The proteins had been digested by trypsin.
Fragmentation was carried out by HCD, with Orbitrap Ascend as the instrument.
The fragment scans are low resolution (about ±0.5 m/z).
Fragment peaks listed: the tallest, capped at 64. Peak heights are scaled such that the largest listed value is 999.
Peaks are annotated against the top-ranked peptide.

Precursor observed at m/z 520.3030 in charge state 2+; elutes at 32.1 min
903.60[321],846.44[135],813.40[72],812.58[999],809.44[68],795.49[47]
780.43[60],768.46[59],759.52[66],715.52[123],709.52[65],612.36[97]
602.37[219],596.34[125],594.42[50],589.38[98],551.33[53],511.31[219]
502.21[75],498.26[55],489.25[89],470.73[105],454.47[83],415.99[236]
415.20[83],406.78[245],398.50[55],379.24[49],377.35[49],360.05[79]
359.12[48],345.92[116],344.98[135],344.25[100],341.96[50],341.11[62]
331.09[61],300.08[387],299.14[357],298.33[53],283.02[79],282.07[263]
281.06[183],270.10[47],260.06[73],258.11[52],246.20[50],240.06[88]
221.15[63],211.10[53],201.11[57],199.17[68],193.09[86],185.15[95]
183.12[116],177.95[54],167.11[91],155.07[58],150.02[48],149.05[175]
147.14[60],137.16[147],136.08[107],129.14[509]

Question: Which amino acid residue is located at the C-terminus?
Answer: Arginine, symbol R.

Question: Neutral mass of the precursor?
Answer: Applying (m/z − 1.00728) × 2 yields 1038.591 Da.

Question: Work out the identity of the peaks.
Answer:
- 185.15: y1 +R(+10)
- 341.11: y3 +VG
- 612.36: y6 +SAL
- 759.52: y7 +F
- 846.44: y8 +S
- 903.60: y9 +G
- 281.06: b3 +K(+8)GS
- 167.11: y1-H2O
- 594.42: y6-H2O
- 498.26: b5-NH3
- 780.43: b8-H2O
- 511.31: precursor-H2O^2

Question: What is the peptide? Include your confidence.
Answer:
1) K(+8)GSFSALVGR(+10) (prob. 0.99)

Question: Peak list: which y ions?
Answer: y1, y3, y6, y7, y8 and y9.

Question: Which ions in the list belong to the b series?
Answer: b3.

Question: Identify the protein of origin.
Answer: Cullin-4A (CUL4A, Q13619), residues 8 to 17.